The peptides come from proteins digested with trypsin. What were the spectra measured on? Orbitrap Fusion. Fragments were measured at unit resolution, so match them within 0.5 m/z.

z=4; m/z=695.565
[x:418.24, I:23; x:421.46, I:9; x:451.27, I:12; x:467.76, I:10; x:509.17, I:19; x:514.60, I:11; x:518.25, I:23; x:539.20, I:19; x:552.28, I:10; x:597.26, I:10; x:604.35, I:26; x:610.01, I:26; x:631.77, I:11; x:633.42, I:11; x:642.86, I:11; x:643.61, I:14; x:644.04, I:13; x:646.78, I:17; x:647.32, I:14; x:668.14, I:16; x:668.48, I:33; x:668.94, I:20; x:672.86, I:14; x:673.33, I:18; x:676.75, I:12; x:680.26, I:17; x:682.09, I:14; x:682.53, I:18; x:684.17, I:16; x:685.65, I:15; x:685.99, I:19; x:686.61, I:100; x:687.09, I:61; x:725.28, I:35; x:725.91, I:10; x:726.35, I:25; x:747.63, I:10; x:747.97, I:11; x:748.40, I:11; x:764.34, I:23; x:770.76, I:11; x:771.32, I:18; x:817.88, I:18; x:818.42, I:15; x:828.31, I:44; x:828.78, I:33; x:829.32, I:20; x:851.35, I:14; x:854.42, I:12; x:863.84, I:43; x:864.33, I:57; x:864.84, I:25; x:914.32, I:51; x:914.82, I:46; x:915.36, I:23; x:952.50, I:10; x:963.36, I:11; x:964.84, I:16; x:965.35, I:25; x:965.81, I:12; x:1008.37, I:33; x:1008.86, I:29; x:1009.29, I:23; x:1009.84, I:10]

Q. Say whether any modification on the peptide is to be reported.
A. Yes, report a TMTpro tag on the N-terminus, carbamidomethylation on C3 and carbamidomethylation on C18.

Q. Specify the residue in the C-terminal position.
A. The residue is arginine (R).

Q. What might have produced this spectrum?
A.
1. (tmtpro)-LWC(cam)STTADYDRDHEWGFC(cam)R (secure, 99%)

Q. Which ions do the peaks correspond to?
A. 418.24 [b1] | 539.20 [y4] | 604.35 [b2] | 631.77 [y9²⁺] | 725.28 [y5] | 764.34 [b3] | 770.76 [y11²⁺] | 828.31 [y12²⁺] | 851.35 [b4] | 854.42 [y6] | 864.33 [y13²⁺] | 914.32 [y14²⁺] | 952.50 [b5] | 963.36 [b13²⁺] | 964.84 [y15²⁺] | 1008.37 [y16²⁺]

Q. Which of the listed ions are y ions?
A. y4, y5, y6, y9, y11, y12, y13, y14, y15 and y16.

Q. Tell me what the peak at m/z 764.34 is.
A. The ion b3 accounts for m/z 764.34: the first 3 residues (LWC), charge 1+.

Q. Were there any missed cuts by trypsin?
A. 1, located after R11.